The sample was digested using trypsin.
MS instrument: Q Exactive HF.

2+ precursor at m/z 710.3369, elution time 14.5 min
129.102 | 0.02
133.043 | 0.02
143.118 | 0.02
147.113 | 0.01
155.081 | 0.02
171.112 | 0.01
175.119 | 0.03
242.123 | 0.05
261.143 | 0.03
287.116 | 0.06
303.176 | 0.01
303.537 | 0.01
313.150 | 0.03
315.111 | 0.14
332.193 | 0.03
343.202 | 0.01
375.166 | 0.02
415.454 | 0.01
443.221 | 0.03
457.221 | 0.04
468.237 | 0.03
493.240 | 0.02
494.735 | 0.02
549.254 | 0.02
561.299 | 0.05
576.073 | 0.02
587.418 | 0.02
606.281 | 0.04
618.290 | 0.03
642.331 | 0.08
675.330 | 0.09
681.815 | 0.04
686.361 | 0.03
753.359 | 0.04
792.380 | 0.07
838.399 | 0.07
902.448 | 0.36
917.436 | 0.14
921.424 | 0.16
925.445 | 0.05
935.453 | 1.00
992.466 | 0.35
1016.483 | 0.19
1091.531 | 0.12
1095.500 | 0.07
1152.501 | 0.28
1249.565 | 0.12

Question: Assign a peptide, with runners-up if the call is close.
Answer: GLPGC[Carbamidomethyl]PYNTQAGGK
Probability correct: 99%

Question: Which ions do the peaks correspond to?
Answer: 129.102: y1-H2O | 133.043: Imm-C(cam) | 143.118: a2 | 147.113: y1 | 155.081: int. PG | 171.112: b2 | 315.111: int. PGC[Carbamidomethyl] | 332.193: y4 | 375.166: int. PYN | 443.221: y5-NH3 | 468.237: y9²⁺ | 561.299: y6 | 675.330: y7 | 681.815: y13²⁺ | 838.399: y8 | 917.436: y9-H2O | 935.453: y9 | 1095.500: y10 | 1152.501: y11 | 1249.565: y12

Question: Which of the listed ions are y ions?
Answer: y1, y4, y6, y7, y8, y9, y10, y11, y12 and y13.

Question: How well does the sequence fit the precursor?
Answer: Referenced to the computed m/z of 710.3379, the error is -1.4 ppm.